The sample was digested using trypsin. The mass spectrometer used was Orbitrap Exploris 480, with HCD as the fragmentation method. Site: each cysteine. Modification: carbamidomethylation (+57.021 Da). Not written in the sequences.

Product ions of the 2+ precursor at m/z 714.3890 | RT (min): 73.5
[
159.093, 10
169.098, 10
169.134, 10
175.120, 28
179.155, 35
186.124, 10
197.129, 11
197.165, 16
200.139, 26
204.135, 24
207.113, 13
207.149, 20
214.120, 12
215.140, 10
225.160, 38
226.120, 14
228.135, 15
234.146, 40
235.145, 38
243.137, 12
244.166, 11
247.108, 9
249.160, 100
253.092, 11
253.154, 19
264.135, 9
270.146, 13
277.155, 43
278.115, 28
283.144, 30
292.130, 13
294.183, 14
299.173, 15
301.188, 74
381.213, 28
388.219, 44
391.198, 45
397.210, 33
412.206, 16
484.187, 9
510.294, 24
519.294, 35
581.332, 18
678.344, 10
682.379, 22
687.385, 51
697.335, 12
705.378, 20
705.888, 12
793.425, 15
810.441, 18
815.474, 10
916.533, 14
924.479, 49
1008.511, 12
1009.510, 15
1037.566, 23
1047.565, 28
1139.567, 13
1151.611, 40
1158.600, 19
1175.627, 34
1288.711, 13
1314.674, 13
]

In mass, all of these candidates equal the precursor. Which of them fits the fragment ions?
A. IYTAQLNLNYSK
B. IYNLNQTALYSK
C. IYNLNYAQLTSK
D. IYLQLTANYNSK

The answer is B.

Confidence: 90%
Explained peaks:
234.15 → y2
249.16 → a2
277.16 → b2
391.20 → b3
397.21 → y3
510.29 → y4
581.33 → y5
682.38 → y6
705.38 → parent-H2O++
810.44 → y7
924.48 → y8
1037.57 → y9
1151.61 → y10
1314.67 → y11